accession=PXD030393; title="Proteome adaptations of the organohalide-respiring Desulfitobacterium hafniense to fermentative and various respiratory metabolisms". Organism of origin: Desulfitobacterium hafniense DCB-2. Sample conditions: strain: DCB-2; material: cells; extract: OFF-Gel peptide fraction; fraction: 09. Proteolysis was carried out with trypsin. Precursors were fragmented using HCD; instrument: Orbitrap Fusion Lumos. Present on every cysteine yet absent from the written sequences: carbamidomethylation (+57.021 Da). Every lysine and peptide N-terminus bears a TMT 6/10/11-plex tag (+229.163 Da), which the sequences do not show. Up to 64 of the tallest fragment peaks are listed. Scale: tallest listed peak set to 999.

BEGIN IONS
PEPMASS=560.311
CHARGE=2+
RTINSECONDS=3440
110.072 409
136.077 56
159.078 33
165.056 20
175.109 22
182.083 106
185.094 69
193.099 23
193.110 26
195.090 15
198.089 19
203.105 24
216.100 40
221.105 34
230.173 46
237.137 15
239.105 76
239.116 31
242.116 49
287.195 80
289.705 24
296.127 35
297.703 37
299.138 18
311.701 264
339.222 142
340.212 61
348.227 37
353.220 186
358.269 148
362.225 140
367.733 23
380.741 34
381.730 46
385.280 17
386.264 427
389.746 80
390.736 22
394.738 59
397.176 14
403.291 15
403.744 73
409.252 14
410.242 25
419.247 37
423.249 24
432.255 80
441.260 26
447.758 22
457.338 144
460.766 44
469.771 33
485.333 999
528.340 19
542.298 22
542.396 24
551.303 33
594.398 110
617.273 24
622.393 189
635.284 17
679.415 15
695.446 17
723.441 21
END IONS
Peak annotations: [(110.072, "imm H"), (136.077, "imm Y"), (159.078, "int. TG"), (175.109, "int. TT-CO"), (182.083, "y1"), (185.094, "int. TT-H2O"), (198.089, "int. TGG-H2O"), (203.105, "int. TT"), (216.100, "int. TGG"), (221.105, "int. HT-H2O"), (230.173, "whole tag"), (237.137, "int. VH"), (239.105, "y2"), (239.116, "int. HT"), (287.195, "b1"), (296.127, "y3"), (311.701, "b4^2+"), (353.220, "b5-H2O^2+"), (358.269, "a2"), (362.225, "b5^2+"), (386.264, "b2"), (397.176, "y4"), (403.744, "b6-H2O^2+"), (432.255, "b7-H2O^2+"), (441.260, "b7^2+"), (457.338, "a3"), (460.766, "b8-H2O^2+"), (469.771, "b8^2+"), (485.333, "b3"), (551.303, "precursor-H2O^2+"), (594.398, "a4"), (617.273, "y6-H2O"), (622.393, "b4"), (635.284, "y6"), (695.446, "a5"), (723.441, "b5")]
Proposed sequence: GVVHTTGGY
Confidence: 99%
Other possibilities: none in contention
Molecular formula: C47[13C]4H79N12[15N]O15; Share of listed intensity explained: 81%; Backbone bonds with an ion: 8 of 8; Protein: Acetyl-coenzyme A synthetase (acsA, B8FTY5); Residues: 271-279; Species: Desulfitobacterium hafniense; Specificity: one end was not made by the enzyme; Residues whose order the peaks leave open: none